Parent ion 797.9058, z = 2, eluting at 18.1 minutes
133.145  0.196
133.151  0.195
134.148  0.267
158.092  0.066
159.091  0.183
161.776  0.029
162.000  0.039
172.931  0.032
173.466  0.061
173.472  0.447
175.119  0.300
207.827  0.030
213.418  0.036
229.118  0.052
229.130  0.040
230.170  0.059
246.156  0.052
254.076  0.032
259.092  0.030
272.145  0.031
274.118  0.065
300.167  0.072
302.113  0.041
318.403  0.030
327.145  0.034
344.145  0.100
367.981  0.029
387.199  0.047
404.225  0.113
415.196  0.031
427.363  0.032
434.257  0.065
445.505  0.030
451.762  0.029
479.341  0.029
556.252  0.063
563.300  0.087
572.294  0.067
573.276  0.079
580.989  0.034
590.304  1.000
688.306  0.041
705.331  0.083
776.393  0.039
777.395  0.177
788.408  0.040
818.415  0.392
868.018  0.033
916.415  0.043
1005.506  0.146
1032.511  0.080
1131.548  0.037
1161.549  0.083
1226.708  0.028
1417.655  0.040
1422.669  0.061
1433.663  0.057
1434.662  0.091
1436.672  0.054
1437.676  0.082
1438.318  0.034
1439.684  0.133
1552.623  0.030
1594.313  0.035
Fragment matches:
175.119  y1 +R
246.156  y2 +A
404.225  y4 +SA
590.304  y5 +W
705.331  y6 +D
818.415  y7 +I
1032.511  y9 +VD
1161.549  y10 +E
434.257  b1 +[iTRAQ8plex]-E
563.300  b2 +E
777.395  b4 +VD
1005.506  b6 +ID
158.092  y1-NH3
229.130  y2-NH3
300.167  y3-NH3
387.199  y4-NH3
572.294  y5-H2O
573.276  y5-NH3
688.306  y6-NH3
916.415  y8-NH3
229.118  int. EV
274.118  int. WS
302.113  int. DW
344.145  int. EVD
415.196  int. IDW
159.091  imm W
Candidates: {"[iTRAQ8plex]-EEVDIDWSAAR": "very strong, 99%"}
Modified residues: an iTRAQ 8-plex tag on the N-terminus; Matched intensity: 58%; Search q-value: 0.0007; Protein: Eukaryotic translation initiation factor 4B (TIF3, P34167); Location: 256-266; Order not shown by the fragments: V3-D4, S8-A9

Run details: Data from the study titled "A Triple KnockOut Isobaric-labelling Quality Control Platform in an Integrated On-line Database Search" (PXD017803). The sample was sourced from Saccharomyces cerevisiae. Protein cleavage by trypsin. Fragmentation was done with HCD.